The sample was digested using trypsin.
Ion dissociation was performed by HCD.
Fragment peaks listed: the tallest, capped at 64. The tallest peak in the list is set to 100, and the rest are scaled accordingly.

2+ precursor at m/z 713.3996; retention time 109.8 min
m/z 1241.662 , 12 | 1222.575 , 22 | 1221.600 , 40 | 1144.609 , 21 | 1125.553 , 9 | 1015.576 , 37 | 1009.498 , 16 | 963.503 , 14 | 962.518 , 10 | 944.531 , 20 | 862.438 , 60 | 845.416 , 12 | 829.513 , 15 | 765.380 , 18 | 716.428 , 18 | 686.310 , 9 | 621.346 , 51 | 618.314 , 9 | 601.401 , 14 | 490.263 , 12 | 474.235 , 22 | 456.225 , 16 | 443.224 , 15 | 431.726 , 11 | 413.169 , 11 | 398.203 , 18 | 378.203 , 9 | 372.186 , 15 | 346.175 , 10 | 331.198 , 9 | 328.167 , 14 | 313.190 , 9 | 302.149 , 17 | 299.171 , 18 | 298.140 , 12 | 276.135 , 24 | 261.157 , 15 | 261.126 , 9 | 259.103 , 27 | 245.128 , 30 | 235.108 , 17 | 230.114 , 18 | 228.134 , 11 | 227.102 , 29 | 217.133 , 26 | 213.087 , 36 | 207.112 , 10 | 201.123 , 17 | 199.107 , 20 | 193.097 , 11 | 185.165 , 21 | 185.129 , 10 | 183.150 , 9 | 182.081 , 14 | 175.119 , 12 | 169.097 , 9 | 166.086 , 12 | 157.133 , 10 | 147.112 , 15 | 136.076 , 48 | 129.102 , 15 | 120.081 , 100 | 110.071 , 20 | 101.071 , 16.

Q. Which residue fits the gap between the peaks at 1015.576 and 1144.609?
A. The spacing comes out at 129.033. That corresponds to glutamate (E), residue mass 129.043.

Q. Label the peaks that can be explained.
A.
| m/z | ion |
|---|---|
| 175.119 | y1 +R |
| 601.401 | y5 |
| 716.428 | y6 +D |
| 829.513 | y7 +L |
| 944.531 | y8 +D |
| 1015.576 | y9 +A |
| 1144.609 | y10 +E |
| 1241.662 | y11 +P |
| 621.346 | y11^2 |
| 185.129 | b2 +LA |
| 157.133 | a2 |

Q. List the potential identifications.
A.
1) LAPEADLDSLIIR (prob. 99%)

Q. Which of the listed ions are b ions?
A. b2.

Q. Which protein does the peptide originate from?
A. 26S proteasome regulatory subunit 6B homolog (PR26, Q5A0L8, Candida albicans), residues 345 to 357.